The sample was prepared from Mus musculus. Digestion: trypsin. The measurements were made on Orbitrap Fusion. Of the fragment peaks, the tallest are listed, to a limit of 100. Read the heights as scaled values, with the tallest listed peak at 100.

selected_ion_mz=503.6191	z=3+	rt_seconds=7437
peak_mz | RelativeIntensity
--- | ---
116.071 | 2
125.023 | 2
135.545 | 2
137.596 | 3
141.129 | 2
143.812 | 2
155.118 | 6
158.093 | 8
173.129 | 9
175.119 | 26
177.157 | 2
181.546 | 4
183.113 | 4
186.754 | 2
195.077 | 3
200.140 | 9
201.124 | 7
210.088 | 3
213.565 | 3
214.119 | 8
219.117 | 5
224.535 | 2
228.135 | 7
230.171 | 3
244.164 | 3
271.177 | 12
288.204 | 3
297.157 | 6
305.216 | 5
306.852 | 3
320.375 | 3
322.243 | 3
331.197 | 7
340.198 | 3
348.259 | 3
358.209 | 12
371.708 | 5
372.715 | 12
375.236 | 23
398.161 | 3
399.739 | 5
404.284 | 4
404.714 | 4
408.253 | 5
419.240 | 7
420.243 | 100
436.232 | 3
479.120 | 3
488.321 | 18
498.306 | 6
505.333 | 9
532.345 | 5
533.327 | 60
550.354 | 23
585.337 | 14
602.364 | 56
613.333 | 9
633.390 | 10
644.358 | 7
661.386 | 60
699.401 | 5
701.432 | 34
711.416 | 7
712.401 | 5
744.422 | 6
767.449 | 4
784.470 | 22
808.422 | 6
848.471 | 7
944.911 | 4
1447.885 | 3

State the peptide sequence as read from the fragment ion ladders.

In neutral form, the 3+ precursor at m/z 503.6191 has a mass of 1507.835 Da.

y series, read from the C-terminus, starting from water plus a proton (19.018):
y1 175.119: +156.101 = R
y2 288.204: +113.085 = L/I
y3 375.236: +87.032 = S
y4 488.321: +113.085 = L/I
y5 602.364: +114.043 = N
y6 701.432: +99.068 = V
y7 848.471: +147.039 = M(+15.99)
From: last y ion; to: whole peptide (MH+); difference: 660.37 = an unassigned stretch

Take a proton (1.007) as the start and read the b series from the N-terminus:
b1 420.243: +419.236 = D with the terminal +304.21
b2 533.327: +113.084 = L/I
b3 661.386: +128.059 = Q
b4 808.422: +147.036 = M(+15.99)

Record: peptide [TMTpro]-DLQM[Oxidation]VNISLR, matched; mass 1507.835 Da, calculated. The steps do not tell L from I, so the letters chosen there are not shown by the ladders.

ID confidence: very high
Identified fragments:
158.09: y1-NH3
173.13: int IS-CO
175.12: y1
183.11: int IS-H2O
200.14: int NI-CO
201.12: int IS
214.12: int VN
228.14: int NI
271.18: y2-NH3
288.20: y2
305.22: whole tag
358.21: y3-NH3
375.24: y3
420.24: b1
488.32: y4
505.33: a2
533.33: b2
585.34: y5-NH3
602.36: y5
633.39: a3
644.36: b3-NH3
661.39: b3
701.43: y6
744.42: b4-CH4SO
784.47: y7-CH4SO
808.42: b4
848.47: y7